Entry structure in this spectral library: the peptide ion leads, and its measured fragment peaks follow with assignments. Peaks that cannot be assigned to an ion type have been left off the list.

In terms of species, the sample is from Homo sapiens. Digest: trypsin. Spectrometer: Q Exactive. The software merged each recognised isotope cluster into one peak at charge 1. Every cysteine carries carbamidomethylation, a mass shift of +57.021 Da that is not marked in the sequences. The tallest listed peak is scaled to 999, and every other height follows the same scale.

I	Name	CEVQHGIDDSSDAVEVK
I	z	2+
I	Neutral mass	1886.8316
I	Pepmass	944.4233
m/z RelativeIntensity annotation
1887.841 999 precursor
1343.513 349 b12
1234.579 262 y12
246.181 247 y2
1371.638 240 y13
290.080 223 b2
389.148 164 b3
147.113 146 y1
357.213 127 y3-H2O
1642.670 125 b15
935.912 118 precursor-NH3²⁺
545.327 116 y5
654.264 103 b5
1414.550 100 b13
375.222 98 y3
626.269 91 a5
707.781 90 b13²⁺
130.086 89 y1-NH3
935.420 86 precursor-H2O²⁺
517.208 85 b4
1064.471 83 y10
834.421 77 y8
1513.616 77 b14
711.288 65 b6
949.451 59 y9
939.402 59 b8
824.367 57 b7
1054.428 50 b9
262.084 50 a2
228.170 49 y2-H2O
229.118 48 int. EV
474.291 29 y4
741.839 27 y14-NH3²⁺
698.773 25 b13-H2O²⁺
361.152 20 a3
741.347 18 y14-H2O²⁺
660.358 18 y6
663.758 17 b12-NH3²⁺
757.309 17 b14²⁺
1741.713 17 b16
1177.561 16 y11
663.249 15 b12-H2O²⁺
203.067 14 int. DS
799.888 14 y15²⁺
Confidence: 0.99

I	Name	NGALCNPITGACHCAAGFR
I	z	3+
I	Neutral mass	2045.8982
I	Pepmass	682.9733
m/z RelativeIntensity annotation
1207.512 999 y11
1417.643 929 y13
243.109 487 b3
172.072 333 b2
1106.471 103 y10
175.118 93 y1
275.080 91 int. CN
978.399 82 y8
818.379 78 y7
521.279 78 y5
226.082 77 b3-NH3
681.315 73 y6
274.123 52 int. LC
Confidence: 0.99